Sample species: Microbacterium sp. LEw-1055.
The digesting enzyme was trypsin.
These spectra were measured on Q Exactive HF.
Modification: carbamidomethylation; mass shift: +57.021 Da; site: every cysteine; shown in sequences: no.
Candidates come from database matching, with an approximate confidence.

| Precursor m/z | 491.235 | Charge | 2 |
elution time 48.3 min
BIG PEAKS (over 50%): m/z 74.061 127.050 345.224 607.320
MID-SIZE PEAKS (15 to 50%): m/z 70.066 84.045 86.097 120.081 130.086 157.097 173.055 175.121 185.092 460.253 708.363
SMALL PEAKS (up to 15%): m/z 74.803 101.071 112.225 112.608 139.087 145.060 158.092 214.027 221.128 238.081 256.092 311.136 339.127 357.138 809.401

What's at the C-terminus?
R = arginine.

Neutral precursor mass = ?
980.455 Da, from (m/z − 1.00728) × 2.

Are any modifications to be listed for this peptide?
No, nothing to report.

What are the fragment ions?
m/z 175.12: y1+
m/z 345.22: y3+
m/z 460.25: y4+
m/z 607.32: y5+
m/z 708.36: y6+
m/z 809.40: y7+
m/z 173.06: b2+
m/z 158.09: y1-NH3+
m/z 256.09: b3-H2O+
m/z 357.14: b4-H2O+
m/z 145.06: a2+
m/z 74.06: imm T
m/z 86.10: imm L/I
m/z 120.08: imm F

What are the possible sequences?
GDTTFDGLR
Match confidence: very strong
Alternative assignments: none

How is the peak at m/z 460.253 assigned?
m/z 460.253 is identified as y4+, representing the last 4 residues (DGLR), charge 1+.